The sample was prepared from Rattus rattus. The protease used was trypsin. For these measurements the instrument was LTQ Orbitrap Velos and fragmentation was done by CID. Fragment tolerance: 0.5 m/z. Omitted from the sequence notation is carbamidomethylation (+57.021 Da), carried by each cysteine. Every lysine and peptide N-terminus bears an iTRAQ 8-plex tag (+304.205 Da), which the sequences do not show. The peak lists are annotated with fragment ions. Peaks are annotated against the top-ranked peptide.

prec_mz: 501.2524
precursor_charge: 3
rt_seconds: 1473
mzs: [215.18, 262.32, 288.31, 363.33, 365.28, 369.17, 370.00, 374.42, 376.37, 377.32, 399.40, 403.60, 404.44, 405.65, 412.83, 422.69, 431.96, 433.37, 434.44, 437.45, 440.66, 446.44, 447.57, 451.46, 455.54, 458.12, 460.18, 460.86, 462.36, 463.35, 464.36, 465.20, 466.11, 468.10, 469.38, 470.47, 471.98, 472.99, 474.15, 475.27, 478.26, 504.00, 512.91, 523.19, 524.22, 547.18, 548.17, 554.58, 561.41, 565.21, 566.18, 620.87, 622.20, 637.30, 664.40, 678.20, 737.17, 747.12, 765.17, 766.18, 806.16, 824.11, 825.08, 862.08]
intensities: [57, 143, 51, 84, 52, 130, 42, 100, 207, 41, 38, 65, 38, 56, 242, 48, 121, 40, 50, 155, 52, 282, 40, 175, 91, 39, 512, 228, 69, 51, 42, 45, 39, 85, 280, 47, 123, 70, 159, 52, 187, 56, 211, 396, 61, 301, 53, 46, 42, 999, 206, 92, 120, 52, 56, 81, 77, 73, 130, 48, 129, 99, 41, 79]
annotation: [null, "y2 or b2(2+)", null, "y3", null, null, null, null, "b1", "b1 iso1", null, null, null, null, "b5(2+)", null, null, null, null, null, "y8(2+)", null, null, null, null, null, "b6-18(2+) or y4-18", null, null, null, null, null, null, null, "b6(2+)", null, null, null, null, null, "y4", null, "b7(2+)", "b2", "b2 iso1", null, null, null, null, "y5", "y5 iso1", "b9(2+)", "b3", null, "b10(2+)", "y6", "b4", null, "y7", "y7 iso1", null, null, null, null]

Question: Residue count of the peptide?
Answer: 11 amino acid residues.

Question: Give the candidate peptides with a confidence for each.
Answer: AM[Oxidation]VDSLSDTSR - 99%

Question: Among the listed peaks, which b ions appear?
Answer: b1, b2, b3, b4, b5, b6, b7, b9 and b10.

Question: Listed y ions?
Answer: y3, y4, y5, y6, y7 and y8.

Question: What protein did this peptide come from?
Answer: Enhancer trap locus 4 (Etl4, A0A8I6GEH8, Rattus norvegicus), residues 1274 to 1284.

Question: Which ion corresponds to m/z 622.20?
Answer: The peak at m/z 622.20 is assigned to b3, which represents the first 3 residues (AMV), charge 1+.